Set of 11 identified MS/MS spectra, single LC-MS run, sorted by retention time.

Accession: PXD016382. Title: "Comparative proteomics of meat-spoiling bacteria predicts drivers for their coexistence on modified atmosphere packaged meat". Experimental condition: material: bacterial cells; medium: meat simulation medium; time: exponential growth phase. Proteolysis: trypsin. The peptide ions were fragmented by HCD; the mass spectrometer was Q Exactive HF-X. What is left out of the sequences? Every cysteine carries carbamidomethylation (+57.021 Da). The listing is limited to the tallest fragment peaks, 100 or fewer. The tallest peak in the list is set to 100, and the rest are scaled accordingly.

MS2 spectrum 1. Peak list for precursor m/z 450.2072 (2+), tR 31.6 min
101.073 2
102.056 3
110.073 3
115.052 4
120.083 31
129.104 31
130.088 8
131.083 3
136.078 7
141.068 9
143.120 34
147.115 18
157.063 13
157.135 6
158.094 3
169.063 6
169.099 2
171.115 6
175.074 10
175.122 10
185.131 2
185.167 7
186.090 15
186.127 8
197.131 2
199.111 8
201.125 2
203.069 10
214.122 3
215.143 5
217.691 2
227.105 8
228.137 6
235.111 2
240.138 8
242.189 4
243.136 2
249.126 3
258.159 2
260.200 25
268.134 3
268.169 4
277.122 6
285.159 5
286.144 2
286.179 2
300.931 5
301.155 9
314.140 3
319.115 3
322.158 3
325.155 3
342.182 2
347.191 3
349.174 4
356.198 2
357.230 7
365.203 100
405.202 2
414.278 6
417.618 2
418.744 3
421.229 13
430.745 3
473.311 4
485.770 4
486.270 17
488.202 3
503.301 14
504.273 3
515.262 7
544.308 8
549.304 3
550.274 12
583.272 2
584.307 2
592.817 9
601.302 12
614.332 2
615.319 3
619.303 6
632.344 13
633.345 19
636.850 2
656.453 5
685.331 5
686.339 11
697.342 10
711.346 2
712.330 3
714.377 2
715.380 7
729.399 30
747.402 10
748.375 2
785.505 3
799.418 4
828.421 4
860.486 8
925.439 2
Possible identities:
1. SDFEVM[+15.9949]R, 90%
Elemental formula: C37H58N10O14S
Matched intensity: 18%
Assignments: 175.12 is y1, 322.16 is y2, 421.23 is y3, 550.27 is y4, 697.34 is y5, 349.17 is y5²⁺, 203.07 is b2, 158.09 is y1-NH3, 258.16 is y2-CH4SO, 357.23 is y3-CH4SO, 633.35 is y5-CH4SO, 748.38 is y6-CH4SO, 175.07 is a2, 102.06 is imm(E), 120.08 is imm(F)

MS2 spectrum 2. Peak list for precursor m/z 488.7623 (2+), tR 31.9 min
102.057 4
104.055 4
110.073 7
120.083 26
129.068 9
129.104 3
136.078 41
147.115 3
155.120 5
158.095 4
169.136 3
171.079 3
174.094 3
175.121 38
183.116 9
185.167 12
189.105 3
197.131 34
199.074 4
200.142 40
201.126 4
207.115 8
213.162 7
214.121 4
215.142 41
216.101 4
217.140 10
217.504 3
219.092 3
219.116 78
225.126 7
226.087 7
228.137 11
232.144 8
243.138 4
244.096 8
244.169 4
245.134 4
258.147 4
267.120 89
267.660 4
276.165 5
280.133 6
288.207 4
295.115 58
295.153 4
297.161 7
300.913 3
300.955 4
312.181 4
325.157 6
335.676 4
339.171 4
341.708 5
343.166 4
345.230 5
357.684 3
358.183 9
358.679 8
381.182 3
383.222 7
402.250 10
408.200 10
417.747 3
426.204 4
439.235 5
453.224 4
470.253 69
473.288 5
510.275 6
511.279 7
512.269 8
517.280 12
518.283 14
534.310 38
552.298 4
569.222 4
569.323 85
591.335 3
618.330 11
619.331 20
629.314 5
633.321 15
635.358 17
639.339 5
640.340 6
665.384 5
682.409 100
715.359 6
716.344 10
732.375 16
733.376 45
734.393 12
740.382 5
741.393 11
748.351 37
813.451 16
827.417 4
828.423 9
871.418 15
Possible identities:
1. YMIVSAHR, 99%
Elemental formula: C43H69N13O11S
Matched intensity: 43%
Assignments: 175.12 is y1, 312.18 is y2, 383.22 is y3, 470.25 is y4, 569.32 is y5, 682.41 is y6, 341.71 is y6²⁺, 813.45 is y7, 295.12 is b2, 408.20 is b3, 158.10 is y1-NH3, 295.15 is y2-NH3, 453.22 is y4-NH3, 552.30 is y5-NH3, 665.38 is y6-NH3, 267.12 is a2, 185.17 is IV-CO internal, 213.16 is IV internal, 217.14 is MI-CO internal, 245.13 is MI internal, 258.15 is VSA internal, 104.06 is imm(M), 110.07 is imm(H), 136.08 is imm(Y)
Probably co-isolated: NLDCQLGR (2+, m/z 488.24): 228.14 is b2, 232.14 is y2, 343.17 is b3, 345.23 is y3, 473.29 is y4, 633.32 is y5, 748.35 is y6

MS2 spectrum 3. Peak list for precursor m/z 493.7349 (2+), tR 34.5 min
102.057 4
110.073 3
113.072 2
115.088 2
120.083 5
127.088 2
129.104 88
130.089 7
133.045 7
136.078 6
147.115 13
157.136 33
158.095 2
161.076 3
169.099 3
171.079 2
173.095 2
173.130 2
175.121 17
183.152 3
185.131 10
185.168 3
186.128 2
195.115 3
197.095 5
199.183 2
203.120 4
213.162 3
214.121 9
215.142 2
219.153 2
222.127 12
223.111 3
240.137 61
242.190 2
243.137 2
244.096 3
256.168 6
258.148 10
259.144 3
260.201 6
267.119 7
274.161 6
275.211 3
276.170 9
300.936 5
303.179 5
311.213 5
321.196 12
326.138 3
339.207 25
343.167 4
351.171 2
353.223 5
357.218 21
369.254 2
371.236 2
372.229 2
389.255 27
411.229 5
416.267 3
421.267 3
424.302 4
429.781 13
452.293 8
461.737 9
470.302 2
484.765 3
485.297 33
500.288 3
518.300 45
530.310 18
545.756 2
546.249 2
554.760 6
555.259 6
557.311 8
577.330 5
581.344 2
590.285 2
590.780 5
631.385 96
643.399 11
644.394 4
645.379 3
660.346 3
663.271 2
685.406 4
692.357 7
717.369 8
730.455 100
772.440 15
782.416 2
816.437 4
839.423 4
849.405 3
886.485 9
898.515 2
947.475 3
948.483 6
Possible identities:
1. M[+15.9949]FDSTELK, 90%
Elemental formula: C42H67N9O16S
Matched intensity: 16%
Assignments: 147.12 is y1, 260.20 is y2, 577.33 is y5, 692.36 is y6, 839.42 is y7, 129.10 is y1-H2O, 130.09 is y1-NH3, 242.19 is y2-H2O, 371.24 is y3-H2O, 663.27 is b6-CH4SO, 267.12 is a2, 461.74 is p-CH4SO²⁺, 102.06 is imm(E), 120.08 is imm(F)
Probably co-isolated: VNELNIQR (2+, m/z 493.28): 175.12 is y1, 214.12 is b2, 303.18 is y2, 343.17 is b3, 416.27 is y3, 530.31 is y4, 643.40 is y5, 772.44 is y6, 886.49 is y7

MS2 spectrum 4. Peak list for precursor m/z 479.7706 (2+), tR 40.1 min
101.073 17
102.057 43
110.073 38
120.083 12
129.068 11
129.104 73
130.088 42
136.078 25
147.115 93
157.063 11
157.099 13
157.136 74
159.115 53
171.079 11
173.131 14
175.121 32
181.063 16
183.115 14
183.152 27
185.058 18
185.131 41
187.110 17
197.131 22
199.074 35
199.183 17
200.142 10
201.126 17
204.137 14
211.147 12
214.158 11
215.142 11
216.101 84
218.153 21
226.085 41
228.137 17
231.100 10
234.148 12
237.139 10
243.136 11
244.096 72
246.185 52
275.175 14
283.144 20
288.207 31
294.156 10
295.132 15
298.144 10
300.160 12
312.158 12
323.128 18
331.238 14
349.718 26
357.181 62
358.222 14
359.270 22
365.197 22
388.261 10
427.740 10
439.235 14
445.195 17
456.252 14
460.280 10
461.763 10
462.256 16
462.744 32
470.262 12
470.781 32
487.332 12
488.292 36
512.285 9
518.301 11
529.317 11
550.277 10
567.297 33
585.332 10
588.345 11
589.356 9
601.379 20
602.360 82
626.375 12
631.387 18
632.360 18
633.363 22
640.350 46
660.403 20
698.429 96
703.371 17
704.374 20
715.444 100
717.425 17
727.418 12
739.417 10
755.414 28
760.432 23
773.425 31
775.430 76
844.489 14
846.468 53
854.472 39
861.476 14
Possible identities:
1. NELNEIVK, 98%
Elemental formula: C41H71N11O15
Matched intensity: 32%
Assignments: 147.12 is y1, 246.19 is y2, 359.27 is y3, 602.36 is y5, 715.44 is y6, 358.22 is y6²⁺, 844.49 is y7, 244.10 is b2, 357.18 is b3, 129.10 is y1-H2O, 130.09 is y1-NH3, 585.33 is y5-NH3, 226.09 is b2-H2O, 216.10 is a2, 456.25 is NEIV internal, 102.06 is imm(E)
Probably co-isolated: KASAPGQVPIAELR (3+, m/z 479.62): 175.12 is y1, 200.14 is b2, 288.21 is y2, 488.29 is y4, 601.38 is y5, 640.35 is b7, 698.43 is y6, 739.42 is b8

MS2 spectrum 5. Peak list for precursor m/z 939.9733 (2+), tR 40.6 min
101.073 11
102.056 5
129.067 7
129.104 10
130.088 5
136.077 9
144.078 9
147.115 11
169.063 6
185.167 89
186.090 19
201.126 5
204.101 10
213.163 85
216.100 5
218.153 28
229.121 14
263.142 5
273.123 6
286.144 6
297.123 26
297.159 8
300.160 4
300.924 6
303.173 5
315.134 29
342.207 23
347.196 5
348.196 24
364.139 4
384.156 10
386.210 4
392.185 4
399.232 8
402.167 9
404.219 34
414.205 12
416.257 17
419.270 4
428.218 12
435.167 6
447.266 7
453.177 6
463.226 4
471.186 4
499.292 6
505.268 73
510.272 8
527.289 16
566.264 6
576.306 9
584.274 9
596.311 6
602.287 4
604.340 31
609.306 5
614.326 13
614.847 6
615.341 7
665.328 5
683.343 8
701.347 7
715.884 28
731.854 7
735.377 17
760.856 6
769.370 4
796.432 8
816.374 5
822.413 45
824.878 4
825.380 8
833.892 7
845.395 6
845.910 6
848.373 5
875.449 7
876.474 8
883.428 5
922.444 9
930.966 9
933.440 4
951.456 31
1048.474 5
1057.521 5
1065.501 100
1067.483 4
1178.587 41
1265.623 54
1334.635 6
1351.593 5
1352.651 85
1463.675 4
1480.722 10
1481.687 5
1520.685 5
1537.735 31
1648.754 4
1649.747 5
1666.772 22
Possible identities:
1. IVEGQSSINESMVTGEAK, 99%
Elemental formula: C77H131N21O31S
Matched intensity: 77%
Assignments: 147.12 is y1, 218.15 is y2, 347.20 is y3, 404.22 is y4, 505.27 is y5, 604.34 is y6, 735.38 is y7, 822.41 is y8, 951.46 is y9, 1065.50 is y10, 1178.59 is y11, 1265.62 is y12, 1352.65 is y13, 1480.72 is y14, 1537.74 is y15, 769.37 is y15²⁺, 1666.77 is y16, 833.89 is y16²⁺, 883.43 is y17²⁺, 213.16 is b2, 342.21 is b3, 399.23 is b4, 527.29 is b5, 614.33 is b6, 1057.52 is b10, 129.10 is y1-H2O, 130.09 is y1-NH3, 201.13 is y2-NH3, 386.21 is y4-H2O, 933.44 is y9-H2O, 1048.47 is y10-NH3, 1334.64 is y13-H2O, 1463.68 is y14-NH3, 731.85 is y14-H2O²⁺, 760.86 is y15-NH3²⁺, 1648.75 is y16-H2O, 1649.75 is y16-NH3, 825.38 is y16-NH3²⁺, 596.31 is b6-H2O, 683.34 is b7-H2O, 796.43 is b8-H2O, 185.17 is a2, 499.29 is a5, 930.97 is p-H2O²⁺, 186.09 is GQ internal, 216.10 is QS internal, 229.12 is VE internal, 273.12 is GQS internal, 286.14 is VEG internal, 297.12 is EGQ-H2O internal, 315.13 is EGQ internal, 402.17 is EGQS internal, 414.21 is VEGQ internal, 101.07 is imm(Q), 102.06 is imm(E)

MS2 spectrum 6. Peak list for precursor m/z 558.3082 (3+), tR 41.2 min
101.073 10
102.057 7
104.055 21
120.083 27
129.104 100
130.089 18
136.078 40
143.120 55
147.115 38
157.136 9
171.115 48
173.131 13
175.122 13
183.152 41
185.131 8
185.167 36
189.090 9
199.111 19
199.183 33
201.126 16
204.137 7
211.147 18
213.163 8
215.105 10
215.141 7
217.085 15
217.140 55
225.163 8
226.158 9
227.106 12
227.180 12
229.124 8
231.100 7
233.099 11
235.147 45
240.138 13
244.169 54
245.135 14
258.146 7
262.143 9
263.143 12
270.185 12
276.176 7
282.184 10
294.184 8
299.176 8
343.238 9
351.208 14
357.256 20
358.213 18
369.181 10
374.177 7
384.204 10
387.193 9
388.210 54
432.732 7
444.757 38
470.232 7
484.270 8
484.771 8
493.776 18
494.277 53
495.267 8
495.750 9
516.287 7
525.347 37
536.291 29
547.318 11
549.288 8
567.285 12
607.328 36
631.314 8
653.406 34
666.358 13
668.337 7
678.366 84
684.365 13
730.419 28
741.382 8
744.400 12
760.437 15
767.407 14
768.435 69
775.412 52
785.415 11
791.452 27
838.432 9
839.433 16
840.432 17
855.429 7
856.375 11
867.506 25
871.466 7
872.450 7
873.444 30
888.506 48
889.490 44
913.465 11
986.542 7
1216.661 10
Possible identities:
1. EKEPTVTPLAAGQGFK, 99%
Elemental formula: C75H121N19O24
Matched intensity: 30%
Assignments: 147.12 is y1, 294.18 is y2, 351.21 is y3, 240.14 is y4²⁺, 536.29 is y5, 607.33 is y6, 678.37 is y7, 791.45 is y8, 888.51 is y9, 444.76 is y9²⁺, 258.15 is b2, 387.19 is b3, 684.37 is b6, 785.42 is b7, 129.10 is y1-H2O, 130.09 is y1-NH3, 276.18 is y2-H2O, 369.18 is b3-H2O, 567.29 is b5-H2O, 666.36 is b6-H2O, 767.41 is b7-H2O, 384.20 is b7-H2O²⁺, 432.73 is b8-H2O²⁺, 102.06 is a1, 282.18 is PLA internal, 101.07 is imm(Q), 120.08 is imm(F)

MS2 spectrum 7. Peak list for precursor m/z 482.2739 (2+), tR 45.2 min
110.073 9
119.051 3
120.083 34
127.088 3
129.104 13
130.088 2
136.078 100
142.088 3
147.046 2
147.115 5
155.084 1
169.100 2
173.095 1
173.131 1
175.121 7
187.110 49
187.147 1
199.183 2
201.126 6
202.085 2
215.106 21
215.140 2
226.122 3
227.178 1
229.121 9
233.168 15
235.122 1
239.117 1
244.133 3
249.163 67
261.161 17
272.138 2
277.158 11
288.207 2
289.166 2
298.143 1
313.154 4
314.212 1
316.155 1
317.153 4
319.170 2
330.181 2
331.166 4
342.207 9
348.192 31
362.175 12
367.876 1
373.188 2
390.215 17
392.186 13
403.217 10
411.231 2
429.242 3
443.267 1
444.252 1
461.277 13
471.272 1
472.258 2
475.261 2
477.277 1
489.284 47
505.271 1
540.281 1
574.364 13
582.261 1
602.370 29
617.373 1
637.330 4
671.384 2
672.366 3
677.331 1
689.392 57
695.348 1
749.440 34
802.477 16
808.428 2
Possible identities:
1. DVFLVTNR, 99%
Elemental formula: C43H70N12O13
Matched intensity: 35%
Assignments: 175.12 is y1, 289.17 is y2, 390.22 is y3, 489.28 is y4, 602.37 is y5, 749.44 is y6, 215.11 is b2, 362.18 is b3, 475.26 is b4, 272.14 is y2-NH3, 373.19 is y3-NH3, 471.27 is y4-H2O, 472.26 is y4-NH3, 187.11 is a2, 314.21 is LVT internal, 120.08 is imm(F)
Probably co-isolated: DDLHTLLPHPMR (3+, m/z 482.26): 403.22 is y3, 540.28 is y4, 582.26 is b5, 637.33 is y5, 695.35 is b6, 808.43 is b7

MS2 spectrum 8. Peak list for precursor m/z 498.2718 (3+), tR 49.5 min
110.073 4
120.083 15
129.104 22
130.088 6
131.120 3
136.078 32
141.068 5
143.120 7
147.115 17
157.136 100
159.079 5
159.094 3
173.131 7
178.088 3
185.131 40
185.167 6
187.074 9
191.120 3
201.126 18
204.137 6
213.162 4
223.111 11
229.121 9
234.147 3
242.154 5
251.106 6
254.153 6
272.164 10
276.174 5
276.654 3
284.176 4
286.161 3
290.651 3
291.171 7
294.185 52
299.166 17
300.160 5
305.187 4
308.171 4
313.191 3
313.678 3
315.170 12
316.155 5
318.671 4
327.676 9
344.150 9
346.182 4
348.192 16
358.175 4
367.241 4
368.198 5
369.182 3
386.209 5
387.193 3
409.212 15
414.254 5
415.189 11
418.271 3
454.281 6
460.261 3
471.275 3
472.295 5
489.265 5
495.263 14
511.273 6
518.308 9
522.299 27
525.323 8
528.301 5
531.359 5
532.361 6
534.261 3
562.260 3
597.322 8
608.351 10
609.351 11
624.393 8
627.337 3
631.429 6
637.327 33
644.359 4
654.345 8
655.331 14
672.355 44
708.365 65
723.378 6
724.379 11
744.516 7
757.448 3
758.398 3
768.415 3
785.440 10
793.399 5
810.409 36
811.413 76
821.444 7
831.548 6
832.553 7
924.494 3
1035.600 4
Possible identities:
1. KWVNSGIADLDFK, 99%
Elemental formula: C69H105N17O20
Matched intensity: 40%
Assignments: 147.12 is y1, 294.19 is y2, 409.21 is y3, 522.30 is y4, 637.33 is y5, 708.37 is y6, 821.44 is y7, 414.25 is b3, 528.30 is b4, 308.17 is b5²⁺, 672.36 is b6, 785.44 is b7, 129.10 is y1-H2O, 130.09 is y1-NH3, 276.17 is y2-H2O, 511.27 is b4-NH3, 597.32 is b5-H2O, 299.17 is b5-H2O²⁺, 654.35 is b6-H2O, 655.33 is b6-NH3, 327.68 is b6-H2O²⁺, 768.42 is b7-NH3, 644.36 is a6, 757.45 is a7, 300.16 is IAD internal, 344.15 is DLD internal, 358.18 is VNSG internal, 415.19 is ADLD internal, 120.08 is imm(F), 159.09 is imm(W)
Probably co-isolated: IQAFPSNIVAGIHK (3+, m/z 498.96): 242.15 is b2, 284.18 is y2, 313.19 is b3, 454.28 is y4, 460.26 is b4, 525.32 is y5, 624.39 is y6

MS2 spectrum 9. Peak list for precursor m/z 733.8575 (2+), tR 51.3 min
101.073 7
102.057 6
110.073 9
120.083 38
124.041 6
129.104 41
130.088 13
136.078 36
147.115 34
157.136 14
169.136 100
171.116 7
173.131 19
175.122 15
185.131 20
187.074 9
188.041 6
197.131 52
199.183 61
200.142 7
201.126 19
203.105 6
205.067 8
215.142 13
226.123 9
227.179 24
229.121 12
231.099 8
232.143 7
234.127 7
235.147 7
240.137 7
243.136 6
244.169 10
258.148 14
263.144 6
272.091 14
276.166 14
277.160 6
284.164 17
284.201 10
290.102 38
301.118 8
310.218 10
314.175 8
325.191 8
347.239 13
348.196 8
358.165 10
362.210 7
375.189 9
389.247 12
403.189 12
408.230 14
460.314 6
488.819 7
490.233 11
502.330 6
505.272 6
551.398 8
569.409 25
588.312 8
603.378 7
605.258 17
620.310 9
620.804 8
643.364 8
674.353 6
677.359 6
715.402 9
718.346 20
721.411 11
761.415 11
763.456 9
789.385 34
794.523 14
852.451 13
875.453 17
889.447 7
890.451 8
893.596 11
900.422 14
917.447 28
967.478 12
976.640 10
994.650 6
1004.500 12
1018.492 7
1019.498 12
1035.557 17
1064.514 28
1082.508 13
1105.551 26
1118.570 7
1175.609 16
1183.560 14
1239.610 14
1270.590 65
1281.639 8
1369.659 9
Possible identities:
1. SSDLFQAIDEEGR, 90%
Elemental formula: C61H95N17O25
Matched intensity: 19%
Assignments: 175.12 is y1, 232.14 is y2, 490.23 is y4, 605.26 is y5, 718.35 is y6, 789.39 is y7, 917.45 is y8, 1064.51 is y9, 290.10 is b3, 403.19 is b4, 900.42 is y8-NH3, 272.09 is b3-H2O, 101.07 is imm(Q), 102.06 is imm(E), 120.08 is imm(F)
Probably co-isolated: PVSTDDMFNLATR (2+, m/z 733.85): 197.13 is b2, 284.16 is b3, 721.41 is y6, 852.45 is y7, 967.48 is y8, 1082.51 is y9, 1183.56 is y10, 1270.59 is y11, 1369.66 is y12

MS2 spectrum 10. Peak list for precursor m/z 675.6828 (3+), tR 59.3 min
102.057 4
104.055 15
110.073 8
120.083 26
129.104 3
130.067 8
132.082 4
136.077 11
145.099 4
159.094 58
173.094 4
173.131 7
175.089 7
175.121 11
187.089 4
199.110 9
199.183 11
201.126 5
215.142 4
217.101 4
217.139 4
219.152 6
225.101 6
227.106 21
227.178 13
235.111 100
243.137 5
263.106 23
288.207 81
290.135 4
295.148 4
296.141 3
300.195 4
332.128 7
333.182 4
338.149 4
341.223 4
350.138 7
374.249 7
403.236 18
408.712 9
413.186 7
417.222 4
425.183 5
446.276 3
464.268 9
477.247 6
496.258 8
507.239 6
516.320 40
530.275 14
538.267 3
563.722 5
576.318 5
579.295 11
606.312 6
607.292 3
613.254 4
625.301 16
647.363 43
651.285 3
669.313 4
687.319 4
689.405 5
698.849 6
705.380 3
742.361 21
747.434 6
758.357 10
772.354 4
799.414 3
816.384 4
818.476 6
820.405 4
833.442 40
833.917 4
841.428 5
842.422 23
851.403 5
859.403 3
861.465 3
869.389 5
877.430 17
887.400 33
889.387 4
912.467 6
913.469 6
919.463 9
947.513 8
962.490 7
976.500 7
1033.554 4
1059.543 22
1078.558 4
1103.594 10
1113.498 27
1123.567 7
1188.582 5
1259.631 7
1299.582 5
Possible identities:
1. TASGTISSEIMEATTVIGEK, 90%
Elemental formula: C84H145N21O34S
Matched intensity: 7%
Assignments: 333.18 is y3, 747.43 is y7, 818.48 is y8, 947.51 is y9, 1078.56 is y10, 962.49 is y19²⁺, 173.09 is b2, 129.10 is y1-H2O, 130.07 is y2-NH3²⁺, 816.38 is b9-H2O, 145.10 is a2, 102.06 is imm(E), 104.06 is imm(M)
Probably co-isolated: LLFVGDVVGSMGR (2+, m/z 675.37): 175.12 is y1, 227.18 is b2, 374.25 is b3, 507.24 is y5, 606.31 is y6, 705.38 is y7, 820.41 is y8, 877.43 is y9, 976.50 is y10, 1123.57 is y11

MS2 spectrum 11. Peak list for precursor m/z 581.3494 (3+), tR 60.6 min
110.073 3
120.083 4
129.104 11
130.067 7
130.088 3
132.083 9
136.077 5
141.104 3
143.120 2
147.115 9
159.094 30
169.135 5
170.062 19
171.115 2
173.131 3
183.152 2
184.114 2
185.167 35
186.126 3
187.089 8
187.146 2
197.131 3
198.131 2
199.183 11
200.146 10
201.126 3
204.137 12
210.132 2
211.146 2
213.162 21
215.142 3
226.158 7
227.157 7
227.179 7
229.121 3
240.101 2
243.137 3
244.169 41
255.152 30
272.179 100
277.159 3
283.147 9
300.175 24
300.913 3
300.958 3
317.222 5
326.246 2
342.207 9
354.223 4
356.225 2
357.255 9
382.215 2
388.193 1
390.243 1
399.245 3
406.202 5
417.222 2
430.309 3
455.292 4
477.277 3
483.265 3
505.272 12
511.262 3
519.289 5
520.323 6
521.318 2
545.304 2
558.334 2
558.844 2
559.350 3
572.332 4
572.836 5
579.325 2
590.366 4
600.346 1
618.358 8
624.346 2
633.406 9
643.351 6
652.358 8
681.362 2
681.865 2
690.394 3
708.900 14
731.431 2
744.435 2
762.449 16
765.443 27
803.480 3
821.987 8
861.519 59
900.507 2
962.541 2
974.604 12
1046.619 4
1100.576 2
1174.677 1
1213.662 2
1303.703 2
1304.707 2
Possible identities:
1. VLLLEQDKLMELLGK, 99%
Elemental formula: C79H140N18O23S
Matched intensity: 23%
Assignments: 147.12 is y1, 204.14 is y2, 317.22 is y3, 430.31 is y4, 559.35 is y5, 690.39 is y6, 803.48 is y7, 1303.70 is y11, 652.36 is y11²⁺, 708.90 is y12²⁺, 765.44 is y13²⁺, 821.99 is y14²⁺, 213.16 is b2, 326.25 is b3, 129.10 is y1-H2O, 130.09 is y1-NH3, 186.13 is y2-H2O, 579.33 is y10-NH3²⁺, 643.35 is y11-H2O²⁺, 185.17 is a2, 356.23 is LLE internal, 1304.71 is y11 iso1